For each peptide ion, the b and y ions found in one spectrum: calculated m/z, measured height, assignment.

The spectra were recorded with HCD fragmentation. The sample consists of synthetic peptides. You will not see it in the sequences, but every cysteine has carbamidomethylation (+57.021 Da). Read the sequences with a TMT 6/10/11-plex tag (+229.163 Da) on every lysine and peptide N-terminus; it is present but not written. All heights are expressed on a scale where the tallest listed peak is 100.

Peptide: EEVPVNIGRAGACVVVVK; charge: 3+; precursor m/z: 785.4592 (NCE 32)
mz: 359.213, int: 23 = b1
mz: 376.276, int: 69 = y1
mz: 466.794, int: 3 = y6 2+
mz: 475.344, int: 32 = y2
mz: 488.255, int: 57 = b2
mz: 574.413, int: 25 = y3
mz: 587.324, int: 66 = b3
mz: 612.351, int: 20 = b9 2+
mz: 647.869, int: 4 = b10 2+
mz: 672.903, int: 6 = y11 2+
mz: 673.481, int: 23 = y4
mz: 711.899, int: 4 = b12 2+
mz: 729.445, int: 3 = y12 2+
mz: 772.549, int: 8 = y5
mz: 783.445, int: 13 = b5
mz: 791.914, int: 11 = b13 2+
mz: 836.000, int: 3 = y14 2+
mz: 841.448, int: 17 = b14 2+
mz: 884.527, int: 100 = y15 2+
mz: 890.982, int: 19 = b15 2+
mz: 897.488, int: 16 = b6
mz: 932.580, int: 7 = y6
mz: 934.061, int: 26 = y16 2+
mz: 940.517, int: 28 = b16 2+
mz: 990.051, int: 19 = b17 2+
mz: 998.582, int: 21 = y17 2+
mz: 1010.572, int: 7 = b7
mz: 1060.639, int: 6 = y8
mz: 1131.676, int: 5 = y9

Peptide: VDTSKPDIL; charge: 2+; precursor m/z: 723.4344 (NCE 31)
mz: 329.239, int: 8 = b1
mz: 444.266, int: 15 = b2
mz: 457.266, int: 2 = y4
mz: 495.305, int: 16 = b5 2+
mz: 545.313, int: 2 = b3
mz: 601.345, int: 100 = b7 2+
mz: 632.345, int: 1 = b4
mz: 657.887, int: 14 = b8 2+
mz: 814.524, int: 1 = y5
mz: 901.556, int: 2 = y6
mz: 989.603, int: 1 = b5
mz: 1002.603, int: 5 = y7
mz: 1117.630, int: 4 = y8

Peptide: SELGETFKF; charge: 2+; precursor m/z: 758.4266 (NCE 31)
mz: 317.202, int: 19 = b1
mz: 446.245, int: 52 = b2
mz: 523.344, int: 23 = y2
mz: 559.329, int: 35 = b3
mz: 616.350, int: 17 = b4
mz: 670.413, int: 21 = y3
mz: 675.887, int: 100 = b8 2+
mz: 745.393, int: 46 = b5
mz: 771.460, int: 43 = y4
mz: 846.441, int: 23 = b6
mz: 900.503, int: 14 = y5
mz: 957.524, int: 57 = y6
mz: 993.509, int: 17 = b7
mz: 1070.608, int: 44 = y7
mz: 1199.651, int: 23 = y8

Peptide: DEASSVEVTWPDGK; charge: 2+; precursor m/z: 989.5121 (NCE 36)
mz: 345.197, int: 22 = b1
mz: 376.276, int: 13 = y1
mz: 433.297, int: 100 = y2
mz: 474.240, int: 25 = b2
mz: 545.277, int: 17 = b3
mz: 548.324, int: 4 = y3
mz: 632.309, int: 18 = b4
mz: 645.377, int: 99 = y4
mz: 719.341, int: 26 = b5
mz: 818.409, int: 20 = b6
mz: 831.456, int: 31 = y5
mz: 932.504, int: 32 = y6
mz: 947.452, int: 60 = b7
mz: 1031.572, int: 11 = y7
mz: 1046.520, int: 37 = b8
mz: 1147.568, int: 29 = b9
mz: 1160.615, int: 9 = y8
mz: 1333.647, int: 9 = b10
mz: 1433.747, int: 3 = y11
mz: 1545.727, int: 12 = b12

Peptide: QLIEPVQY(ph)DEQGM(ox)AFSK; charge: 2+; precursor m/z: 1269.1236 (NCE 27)
mz: 358.229, int: 20 = b1
mz: 376.276, int: 23 = y1
mz: 463.308, int: 19 = y2
mz: 471.313, int: 31 = b2
mz: 584.397, int: 53 = b3
mz: 610.376, int: 10 = y3
mz: 681.413, int: 8 = y4
mz: 713.440, int: 100 = b4
mz: 885.470, int: 10 = y6
mz: 909.561, int: 17 = b6
mz: 912.907, int: 7 = y13 2+
mz: 1142.571, int: 17 = y8
mz: 1395.676, int: 15 = b9
mz: 1500.628, int: 6 = y10
mz: 1524.719, int: 9 = b10
mz: 1824.808, int: 22 = y13
mz: 1953.850, int: 8 = y14

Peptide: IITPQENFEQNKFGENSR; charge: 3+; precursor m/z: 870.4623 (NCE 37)
mz: 175.119, int: 18 = y1
mz: 262.151, int: 8 = y2
mz: 343.254, int: 100 = b1
mz: 355.167, int: 12 = y6 2+
mz: 376.194, int: 23 = y3
mz: 456.338, int: 63 = b2
mz: 505.237, int: 3 = y4
mz: 533.796, int: 5 = y7 2+
mz: 557.386, int: 78 = b3
mz: 562.258, int: 15 = y5
mz: 590.817, int: 4 = y8 2+
mz: 654.847, int: 10 = y9 2+
mz: 709.326, int: 14 = y6
mz: 719.368, int: 4 = y10 2+
mz: 782.497, int: 9 = b5
mz: 792.902, int: 2 = y11 2+
mz: 849.924, int: 4 = y12 2+
mz: 911.540, int: 7 = b6
mz: 914.445, int: 3 = y13 2+
mz: 978.474, int: 2 = y14 2+
mz: 1024.564, int: 1 = b13 2+
mz: 1025.583, int: 6 = b7
mz: 1027.000, int: 14 = y15 2+
mz: 1066.584, int: 4 = y7
mz: 1077.524, int: 3 = y16 2+
mz: 1134.066, int: 3 = y17 2+
mz: 1172.651, int: 1 = b8
mz: 1180.627, int: 4 = y8
mz: 1218.134, int: 3 = b17 2+
mz: 1301.694, int: 2 = b9
mz: 1308.686, int: 3 = y9
mz: 1429.752, int: 1 = b10
mz: 1437.728, int: 3 = y10

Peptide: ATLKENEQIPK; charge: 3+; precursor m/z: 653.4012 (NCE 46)
mz: 237.168, int: 2 = y2 2+
mz: 301.207, int: 21 = b1
mz: 376.276, int: 27 = y1
mz: 402.255, int: 29 = b2
mz: 436.802, int: 5 = b4 2+
mz: 473.328, int: 100 = y2
mz: 501.323, int: 7 = b5 2+
mz: 515.339, int: 16 = b3
mz: 558.345, int: 13 = b6 2+
mz: 586.413, int: 6 = y3
mz: 622.866, int: 19 = b7 2+
mz: 686.895, int: 11 = b8 2+
mz: 714.471, int: 4 = y4
mz: 843.514, int: 3 = y5
mz: 872.597, int: 3 = b4
mz: 957.557, int: 2 = y6
mz: 1001.640, int: 2 = b5
mz: 1086.599, int: 4 = y7
mz: 1115.682, int: 4 = b6
mz: 1244.725, int: 3 = b7
mz: 1372.784, int: 1 = b8